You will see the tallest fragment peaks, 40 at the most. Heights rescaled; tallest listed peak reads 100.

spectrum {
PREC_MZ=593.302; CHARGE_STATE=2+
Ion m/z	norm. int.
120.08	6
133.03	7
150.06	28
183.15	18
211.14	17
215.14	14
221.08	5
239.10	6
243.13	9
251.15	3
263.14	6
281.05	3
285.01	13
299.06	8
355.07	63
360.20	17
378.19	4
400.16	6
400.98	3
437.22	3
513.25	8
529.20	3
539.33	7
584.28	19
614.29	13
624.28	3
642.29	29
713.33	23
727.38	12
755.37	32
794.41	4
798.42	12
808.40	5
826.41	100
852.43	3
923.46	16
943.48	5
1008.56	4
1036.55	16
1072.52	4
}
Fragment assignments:
150.06: y1 +M
263.14: y2 +L
360.20: y3 +P
943.48: y8
1072.52: y9 +E
243.13: b2 +IE
642.29: b5 +FDH
755.37: b6 +L
378.19: b6^2+
826.41: b7 +A
923.46: b8 +P
1036.55: b9 +L
624.28: b5-18
808.40: b7-18
215.14: a2
614.29: a5
727.38: a6
798.42: a7
1008.56: a9
183.15: PL-28 internal
211.14: PL internal
251.15: HL internal
400.16: FDH internal
437.22: DHLA internal
513.25: FDHL internal
529.20: EFDH internal
120.08: imm F
Candidates:
1) IEFDHLAPLM 99%
Formula: C55H84N12O15S | Intensity explained: 71% | Bonds covered: 7 of 9 | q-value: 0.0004 | Measured neutral mass: 1184.589 Da | Peptide ends: one end was not made by the enzyme | Order not fixed by the main ion series: F3-H5

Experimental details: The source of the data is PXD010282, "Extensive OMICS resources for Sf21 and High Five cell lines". The study covers Spodoptera frugiperda and Trichoplusia ni. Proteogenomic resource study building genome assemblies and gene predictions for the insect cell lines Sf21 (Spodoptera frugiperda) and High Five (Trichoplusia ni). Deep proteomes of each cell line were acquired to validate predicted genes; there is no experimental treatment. Sample details: strain: High Five; material: cells; extract: tryptic peptides, high pH reversed-phase prefractionated; method: MaxQuant Andromeda peak list, HCD FTMS. The peptides result from digestion with trypsin. Note that fragments of known charge are reported as if singly charged.